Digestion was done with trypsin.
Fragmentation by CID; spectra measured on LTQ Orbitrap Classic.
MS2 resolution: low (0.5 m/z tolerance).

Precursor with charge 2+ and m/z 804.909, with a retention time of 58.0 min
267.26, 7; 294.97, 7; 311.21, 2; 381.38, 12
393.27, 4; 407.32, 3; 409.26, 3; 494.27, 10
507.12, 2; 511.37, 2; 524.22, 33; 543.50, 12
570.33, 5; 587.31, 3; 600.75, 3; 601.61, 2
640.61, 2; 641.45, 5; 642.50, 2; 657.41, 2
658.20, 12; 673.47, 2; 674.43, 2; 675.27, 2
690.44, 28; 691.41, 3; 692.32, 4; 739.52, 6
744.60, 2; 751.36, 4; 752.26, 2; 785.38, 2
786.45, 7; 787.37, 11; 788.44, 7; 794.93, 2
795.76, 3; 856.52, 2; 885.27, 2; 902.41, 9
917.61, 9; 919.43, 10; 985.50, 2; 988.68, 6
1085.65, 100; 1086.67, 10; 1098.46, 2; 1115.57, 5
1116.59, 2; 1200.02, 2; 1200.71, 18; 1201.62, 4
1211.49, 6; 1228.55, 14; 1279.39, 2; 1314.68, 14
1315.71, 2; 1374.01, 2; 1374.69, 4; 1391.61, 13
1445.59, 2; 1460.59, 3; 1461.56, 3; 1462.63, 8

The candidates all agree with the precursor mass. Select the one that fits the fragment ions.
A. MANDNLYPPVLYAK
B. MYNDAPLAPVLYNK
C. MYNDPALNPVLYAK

Candidate C. Number of matched b and y ions: 10 for A, 13 for B and 21 for C.

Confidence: very high, 99%
Matched peaks: a2 (267.26) | y3 (381.38) | b3 (409.26) | y4 (494.27) | b4-NH3 (507.12) | b4 (524.22) | y10²⁺ (543.50) | y12²⁺ (658.20) | y6 (690.44) | y6 iso1 (691.41) | b6 (692.32) | y13²⁺ (739.52) | y7-H2O (786.45) | b7-H2O (787.37) | b8-NH3 (902.41) | y8 (917.61) | b8 (919.43) | y9 (988.68) | y10 (1085.65) | y10 iso1 (1086.67) | b10-NH3 (1098.46) | b10 (1115.57) | b10 iso1 (1116.59) | y11 (1200.71) | y11 iso1 (1201.62) | b11 (1228.55) | y12 (1314.68) | y12 iso1 (1315.71) | b12-NH3 (1374.69) | b12 (1391.61) | b13 (1462.63)